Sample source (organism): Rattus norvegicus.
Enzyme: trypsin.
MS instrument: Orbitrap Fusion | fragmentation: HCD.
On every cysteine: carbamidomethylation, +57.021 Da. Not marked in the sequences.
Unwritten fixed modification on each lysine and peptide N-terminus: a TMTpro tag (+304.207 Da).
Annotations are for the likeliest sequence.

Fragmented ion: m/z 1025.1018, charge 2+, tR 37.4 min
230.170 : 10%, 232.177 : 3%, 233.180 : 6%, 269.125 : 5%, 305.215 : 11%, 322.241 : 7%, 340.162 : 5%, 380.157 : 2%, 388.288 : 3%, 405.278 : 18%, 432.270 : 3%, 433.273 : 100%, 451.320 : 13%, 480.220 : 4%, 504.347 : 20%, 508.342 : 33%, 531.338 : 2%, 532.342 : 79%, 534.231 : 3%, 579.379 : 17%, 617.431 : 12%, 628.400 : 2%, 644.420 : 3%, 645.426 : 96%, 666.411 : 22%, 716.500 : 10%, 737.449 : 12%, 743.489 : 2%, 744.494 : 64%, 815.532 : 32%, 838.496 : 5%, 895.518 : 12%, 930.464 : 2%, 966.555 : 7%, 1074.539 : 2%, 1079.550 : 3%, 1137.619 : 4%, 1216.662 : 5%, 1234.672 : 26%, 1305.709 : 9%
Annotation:
433.273: b1
645.426: b3
532.342: b2
744.494: b4
508.342: y2
815.532: b5
1234.672: y11
666.411: y4
504.347: a2
405.278: a1
579.379: y3
451.320: y1
617.431: a3
737.449: y5
895.518: y7
305.215: intact tag
716.500: a4
1305.709: y12
966.555: y8
340.162: APGN internal
269.125: PGN internal
838.496: y6
1216.662: y11-18
1137.619: y10
628.400: b3-17
Top hit: QVLVAPGNAGTASAGK
Match probability: 99%
Modified residues: only the fixed ones; Monoisotopic mass: 2048.1875 Da; Bonds covered: 14 of 15; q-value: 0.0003; Species: Rattus norvegicus; Observed mass: 2048.189 Da